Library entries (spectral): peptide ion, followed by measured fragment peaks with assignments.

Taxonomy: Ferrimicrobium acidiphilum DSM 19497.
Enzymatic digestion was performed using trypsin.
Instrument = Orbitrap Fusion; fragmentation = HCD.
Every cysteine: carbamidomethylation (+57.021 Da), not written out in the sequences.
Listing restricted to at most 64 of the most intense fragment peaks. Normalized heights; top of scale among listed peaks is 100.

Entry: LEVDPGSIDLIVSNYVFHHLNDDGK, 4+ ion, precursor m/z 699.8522
162.22 | 5; 172.93 | 4; 173.39 | 100; 173.63 | 5; 215.14 | 23 a2; 243.13 | 34 b2; 258.96 | 6; 342.21 | 9 b3;
364.59 | 6; 392.51 | 6; 404.07 | 5; 457.23 | 14 b4; 470.23 | 16 internal PGSID; 482.23 | 6; 672.83 | 6 y11²⁺; 680.33 | 7 b7-H2O;
729.84 | 8 y12²⁺; 773.36 | 40 y13²⁺; 775.06 | 14; 780.73 | 57 y21³⁺; 781.06 | 91 y21³⁺ iso1; 782.05 | 6; 798.38 | 9 y7; 811.42 | 10 b8;
814.39 | 7 y14-NH3²⁺; 814.89 | 10 y14-NH3²⁺ iso1; 819.08 | 15 y22³⁺; 822.90 | 68 y14²⁺; 879.44 | 21 y15²⁺; 879.94 | 32 y15²⁺ iso1; 926.45 | 21 b9; 935.43 | 9 y8;
935.98 | 19 y16²⁺; 936.47 | 14; 993.49 | 30 y17²⁺; 1039.53 | 18 b10; 1050.54 | 15; 1069.03 | 7; 1069.55 | 8; 1082.50 | 12 y9;
1094.06 | 9; 1122.56 | 14; 1152.64 | 6; 1170.60 | 8 y21²⁺; 1171.08 | 14; 1172.10 | 7
Estimated confidence: 0.99

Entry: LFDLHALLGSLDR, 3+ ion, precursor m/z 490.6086
135.08 | 22; 135.54 | 8; 163.11 | 100; 173.39 | 99; 173.41 | 34; 189.21 | 9; 233.17 | 24 a2; 260.14 | 24;
366.18 | 12 internal DLH; 374.71 | 22; 416.20 | 11; 531.31 | 16; 547.29 | 58 y5; 547.82 | 16 y10²⁺; 550.30 | 15; 569.84 | 12;
584.29 | 14; 605.33 | 21 y11²⁺; 605.83 | 22 y11²⁺ iso1; 618.18 | 12; 660.37 | 33 y6; 661.37 | 15; 663.38 | 14; 668.05 | 16;
678.87 | 59 y12²⁺; 697.37 | 24 b6; 748.41 | 23; 773.45 | 28 y7; 774.46 | 16; 844.49 | 37 y8; 987.25 | 13
Estimated confidence: 0.99

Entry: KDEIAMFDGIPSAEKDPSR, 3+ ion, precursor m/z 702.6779
173.39 | 18; 175.12 | 3 y1; 185.09 | 3 internal PS; 185.82 | 3; 225.79 | 3; 244.13 | 5 b2; 253.57 | 3; 281.72 | 3;
320.12 | 3 internal FDG; 359.20 | 42 y3; 373.17 | 3 b3; 474.24 | 4 y4; 475.24 | 4; 484.74 | 5 y9-H2O²⁺; 486.25 | 4 b4; 486.55 | 3;
493.75 | 97 y9²⁺; 557.30 | 5 b5; 578.81 | 6 y11²⁺; 602.33 | 6 y5; 609.32 | 5; 610.28 | 3; 627.26 | 4; 628.29 | 9 internal PSAEKD;
688.33 | 14 b6; 694.33 | 3; 697.01 | 10 precursor-NH3³⁺; 697.34 | 18 precursor-NH3³⁺ iso1; 709.85 | 7 y13²⁺; 731.38 | 6 y6; 775.37 | 6 y14²⁺; 775.87 | 8 y14²⁺ iso1;
776.39 | 4; 802.42 | 5 y7; 803.40 | 4; 810.89 | 15 y15²⁺; 835.40 | 6 b7; 836.44 | 3; 867.94 | 4; 874.42 | 23 b16²⁺;
889.44 | 13 y8; 931.96 | 5 y17²⁺; 932.44 | 9; 932.93 | 3; 933.47 | 4; 942.53 | 5; 950.42 | 5 b8; 951.44 | 4;
968.46 | 3; 986.49 | 100 y9; 989.47 | 13 y18²⁺; 989.96 | 21 y18²⁺ iso1; 1007.45 | 43 b9; 1013.59 | 4; 1092.55 | 8 a10; 1120.54 | 42 b10;
1192.52 | 4; 1418.67 | 4 y13; 1891.66 | 3
Estimated confidence: 0.99